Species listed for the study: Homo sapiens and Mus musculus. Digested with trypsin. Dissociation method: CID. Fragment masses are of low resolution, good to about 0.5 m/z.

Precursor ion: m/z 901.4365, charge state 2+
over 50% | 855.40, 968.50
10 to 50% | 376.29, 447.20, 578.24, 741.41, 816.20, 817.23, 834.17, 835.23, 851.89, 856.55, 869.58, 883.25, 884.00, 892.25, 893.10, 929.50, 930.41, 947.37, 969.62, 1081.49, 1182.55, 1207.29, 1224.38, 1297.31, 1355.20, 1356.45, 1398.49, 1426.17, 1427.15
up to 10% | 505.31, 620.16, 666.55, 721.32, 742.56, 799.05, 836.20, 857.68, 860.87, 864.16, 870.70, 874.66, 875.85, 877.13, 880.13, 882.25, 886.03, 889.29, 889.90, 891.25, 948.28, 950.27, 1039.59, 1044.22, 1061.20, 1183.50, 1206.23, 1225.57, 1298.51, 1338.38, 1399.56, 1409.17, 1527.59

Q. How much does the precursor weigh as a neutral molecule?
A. A neutral mass of 1800.858 Da follows from (m/z − 1.00728) × 2.

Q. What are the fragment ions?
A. {"y(5)": 855.40, "y(6)": 968.50, "y(3)": 578.24, "b(8)": 947.37, "y(2)": 447.20, "y(1)": 376.29, "y(4)": 741.41, "y(5) iso1": 856.55, "y(6) iso1": 969.62, "b(7)-H2O": 816.20, "p-H2O²⁺": 892.25, "b(7)": 834.17, "b(10)": 1224.38, "y(7)": 1081.49, "b(11)": 1355.20, "y(8)": 1182.55, "y(10)": 1398.49, "b(7) iso1": 835.23, "b(10)-NH3": 1207.29, "b(10) iso1": 1225.57, "y(10) iso1": 1399.56, "b(5)": 620.16, "b(8) iso1": 948.28, "y(8) iso1": 1183.50, "b(4)": 505.31, "b(11)-NH3": 1338.38, "b(9)": 1061.20, "b(10)-H2O": 1206.23, "y(11)": 1527.59, "y(4) iso1": 742.56, "b(6)": 721.32, "b(9)-NH3": 1044.22}

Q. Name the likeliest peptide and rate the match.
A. NC[+57.0215]ETDTLINYMAK[+229.1629] [0.99]